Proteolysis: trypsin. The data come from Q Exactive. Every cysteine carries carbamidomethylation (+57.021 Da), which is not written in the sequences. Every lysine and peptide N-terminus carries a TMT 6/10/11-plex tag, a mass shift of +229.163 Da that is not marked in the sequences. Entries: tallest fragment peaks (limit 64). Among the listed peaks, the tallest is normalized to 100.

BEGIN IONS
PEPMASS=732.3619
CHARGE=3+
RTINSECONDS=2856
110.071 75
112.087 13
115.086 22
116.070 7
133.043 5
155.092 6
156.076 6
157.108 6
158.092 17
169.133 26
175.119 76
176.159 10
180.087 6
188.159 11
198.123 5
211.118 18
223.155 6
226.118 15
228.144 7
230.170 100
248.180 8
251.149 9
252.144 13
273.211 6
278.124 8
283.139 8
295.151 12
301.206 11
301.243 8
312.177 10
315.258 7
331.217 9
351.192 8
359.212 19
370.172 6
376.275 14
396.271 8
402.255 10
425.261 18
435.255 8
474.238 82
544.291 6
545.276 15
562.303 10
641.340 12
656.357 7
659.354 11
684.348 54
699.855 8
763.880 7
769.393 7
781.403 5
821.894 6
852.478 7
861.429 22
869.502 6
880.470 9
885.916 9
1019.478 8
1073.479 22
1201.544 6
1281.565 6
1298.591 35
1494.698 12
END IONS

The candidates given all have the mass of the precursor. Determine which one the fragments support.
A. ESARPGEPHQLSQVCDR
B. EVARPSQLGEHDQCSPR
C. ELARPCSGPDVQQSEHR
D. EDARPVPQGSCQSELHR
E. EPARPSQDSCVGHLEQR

D; EDARPVPQGSCQSELHR.

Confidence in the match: very likely, 90%
Assignments: y1 = 175.119 | y2 = 312.177 | y3 = 425.261 | y5 = 641.340 | y6 = 769.393 | y9 = 1073.479 | y10 = 1201.544 | y11 = 1298.591 | y13 = 1494.698 | y15²⁺ = 861.429 | b1 = 359.212 | b2 = 474.238 | b3 = 545.276 | b4²⁺ = 351.192 | b14²⁺ = 885.916 | y1-H2O = 157.108 | y1-NH3 = 158.092 | y2-NH3 = 295.151 | y11-NH3 = 1281.565 | b4-NH3 = 684.348 | b5-NH3 = 781.403 | b6-NH3 = 880.470 | a1 = 331.217 | int PQ-CO = 198.123 | int LH-CO = 223.155 | int PQ = 226.118 | int AR = 228.144 | int LH = 251.149 | int PQG = 283.139 | int PQGS = 370.172 | Imm-H = 110.071 | Imm-R-NH3 = 112.087 | Imm-C(cam) = 133.043 | intact tag = 230.170